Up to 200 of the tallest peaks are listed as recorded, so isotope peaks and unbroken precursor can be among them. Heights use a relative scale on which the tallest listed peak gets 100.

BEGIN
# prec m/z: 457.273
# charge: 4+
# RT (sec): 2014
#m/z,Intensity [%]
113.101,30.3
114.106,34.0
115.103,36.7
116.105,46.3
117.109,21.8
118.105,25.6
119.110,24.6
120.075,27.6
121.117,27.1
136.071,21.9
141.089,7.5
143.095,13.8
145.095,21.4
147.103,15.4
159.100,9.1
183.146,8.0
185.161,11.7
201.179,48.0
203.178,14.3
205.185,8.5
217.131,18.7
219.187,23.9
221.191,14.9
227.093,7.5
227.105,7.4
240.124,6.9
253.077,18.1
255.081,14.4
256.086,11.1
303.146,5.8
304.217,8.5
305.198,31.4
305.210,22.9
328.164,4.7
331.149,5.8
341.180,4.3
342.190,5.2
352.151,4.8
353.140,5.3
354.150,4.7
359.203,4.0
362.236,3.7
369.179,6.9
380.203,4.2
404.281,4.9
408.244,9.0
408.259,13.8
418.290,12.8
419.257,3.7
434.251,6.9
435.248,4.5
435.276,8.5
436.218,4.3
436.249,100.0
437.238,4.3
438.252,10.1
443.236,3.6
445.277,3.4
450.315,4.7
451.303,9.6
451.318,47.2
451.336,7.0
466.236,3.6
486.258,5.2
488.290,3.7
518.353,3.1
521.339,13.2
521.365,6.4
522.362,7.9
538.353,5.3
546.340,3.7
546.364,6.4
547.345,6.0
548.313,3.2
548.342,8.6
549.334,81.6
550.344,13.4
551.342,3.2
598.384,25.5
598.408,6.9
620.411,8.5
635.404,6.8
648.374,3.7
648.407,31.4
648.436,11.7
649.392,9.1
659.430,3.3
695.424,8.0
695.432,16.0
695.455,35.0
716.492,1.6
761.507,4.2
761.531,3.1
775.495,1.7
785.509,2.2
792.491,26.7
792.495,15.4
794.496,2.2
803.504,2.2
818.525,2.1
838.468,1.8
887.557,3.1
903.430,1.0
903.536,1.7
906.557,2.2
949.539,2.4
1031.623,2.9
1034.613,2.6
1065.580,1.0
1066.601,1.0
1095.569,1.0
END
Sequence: [+304.2054]-MLVIGSEPPFK[+304.2054] (near certain, 99%)
Mods: an iTRAQ 8-plex tag on the N-terminus and an iTRAQ 8-plex tag on K11 | Explained intensity: 46% | Bond coverage: 9 of 10 | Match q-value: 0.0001 | Organism: Arachis hypogaea
Annotated peaks:
  113.101 reporter
  114.106 reporter
  115.103 reporter
  116.105 reporter
  117.109 reporter
  118.105 reporter
  119.110 reporter
  121.117 reporter
  305.210 tag ion
  408.259 a1
  436.249 b1
  451.318 y1
  521.339 a2
  549.334 b2
  598.384 y2
  620.411 a3
  648.407 b3
  695.432 y3
  792.491 y4
  818.525 b5
  903.536 y5-H2O
  1065.580 y7

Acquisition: Source organism: Arachis hypogaea. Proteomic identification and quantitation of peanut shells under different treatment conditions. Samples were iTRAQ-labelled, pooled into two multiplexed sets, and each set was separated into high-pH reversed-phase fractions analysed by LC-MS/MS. Conditions of this sample: run type: fraction series; material: shell; extract: high-pH reversed-phase peptide fraction; itraq channels: mixed treatment conditions. The proteins underwent trypsin digestion. MS used: TripleTOF 5600.